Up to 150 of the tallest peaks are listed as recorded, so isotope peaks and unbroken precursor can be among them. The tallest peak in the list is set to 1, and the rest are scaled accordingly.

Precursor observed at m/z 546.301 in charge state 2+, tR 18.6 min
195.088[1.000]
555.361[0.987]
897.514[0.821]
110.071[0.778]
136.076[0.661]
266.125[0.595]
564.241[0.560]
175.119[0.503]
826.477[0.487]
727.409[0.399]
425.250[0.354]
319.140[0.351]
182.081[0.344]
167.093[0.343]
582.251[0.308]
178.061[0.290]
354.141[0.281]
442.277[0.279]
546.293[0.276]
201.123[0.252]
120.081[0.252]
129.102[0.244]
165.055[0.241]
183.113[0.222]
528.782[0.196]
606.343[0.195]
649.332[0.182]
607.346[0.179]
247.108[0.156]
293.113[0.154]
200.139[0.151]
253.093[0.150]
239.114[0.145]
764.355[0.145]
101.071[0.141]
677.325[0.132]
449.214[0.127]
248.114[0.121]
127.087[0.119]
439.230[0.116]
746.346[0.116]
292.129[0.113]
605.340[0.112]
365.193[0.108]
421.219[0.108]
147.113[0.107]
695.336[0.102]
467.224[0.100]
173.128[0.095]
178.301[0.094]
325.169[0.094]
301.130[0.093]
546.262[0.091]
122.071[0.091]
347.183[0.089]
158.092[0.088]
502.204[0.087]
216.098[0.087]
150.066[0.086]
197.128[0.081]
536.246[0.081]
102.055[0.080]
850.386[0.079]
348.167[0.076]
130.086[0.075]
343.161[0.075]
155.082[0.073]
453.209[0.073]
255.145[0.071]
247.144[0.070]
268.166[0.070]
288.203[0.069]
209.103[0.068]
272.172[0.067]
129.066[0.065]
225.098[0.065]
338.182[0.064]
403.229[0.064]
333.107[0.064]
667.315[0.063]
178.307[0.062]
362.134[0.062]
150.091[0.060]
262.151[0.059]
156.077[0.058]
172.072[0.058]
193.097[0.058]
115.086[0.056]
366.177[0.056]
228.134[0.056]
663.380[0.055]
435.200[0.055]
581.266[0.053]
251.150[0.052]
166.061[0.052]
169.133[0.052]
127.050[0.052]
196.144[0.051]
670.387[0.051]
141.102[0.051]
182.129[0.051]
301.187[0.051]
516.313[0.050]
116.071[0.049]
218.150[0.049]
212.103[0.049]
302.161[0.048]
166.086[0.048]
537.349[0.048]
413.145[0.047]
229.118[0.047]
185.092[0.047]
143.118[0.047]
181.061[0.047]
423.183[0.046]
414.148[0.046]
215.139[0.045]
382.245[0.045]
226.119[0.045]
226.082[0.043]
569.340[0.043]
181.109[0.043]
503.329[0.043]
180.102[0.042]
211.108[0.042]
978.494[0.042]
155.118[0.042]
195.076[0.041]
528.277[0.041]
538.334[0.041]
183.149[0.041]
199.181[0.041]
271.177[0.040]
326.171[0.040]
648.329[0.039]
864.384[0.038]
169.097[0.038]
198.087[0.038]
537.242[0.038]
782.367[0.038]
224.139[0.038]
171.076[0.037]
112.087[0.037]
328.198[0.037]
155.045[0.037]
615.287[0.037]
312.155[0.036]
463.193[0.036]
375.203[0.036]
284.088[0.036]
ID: GHAVGDIPGIR [0.99]
Modifications: none
Chemical formula: C47H78N16O14
Explained intensity: 40%
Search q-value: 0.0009
Source protein: Small ribosomal subunit protein uS12 (O3P69_017525, D2DT26)
Location: 109-119
Protein's organism: Scylla paramamosain
Stretches of unproven order: G1-H2, P8-G9
Assigned peaks:
y1 +R: 175.119
y2 +I: 288.203
y4 +PG: 442.277
y5 +I: 555.361
y6 +D: 670.387
y7 +G: 727.409
y8 +V: 826.477
y9 +A: 897.514
b2 +GH: 195.088
b3 +A: 266.125
b4 +V: 365.193
b6 +GD: 537.242
y1-NH3: 158.092
y2-NH3: 271.177
y3-NH3: 328.198
y4-NH3: 425.250
y5-NH3: 538.334
b4-H2O: 347.183
a2: 167.093
int PG-CO: 127.087
int PG: 155.082
int HA-CO: 181.109
int DI-CO: 201.123
int HA: 209.103
int AVG: 228.134
int DI: 229.118
int IPG: 268.166
int DIP: 326.171
int AVGD: 343.161
immonium H: 110.071
immonium R-NH3: 112.087

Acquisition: The origin of the sample is Scylla paramamosain. Protein digestion was performed with trypsin. Tandem mass spectra were obtained on Orbitrap Fusion Lumos by means of HCD fragmentation.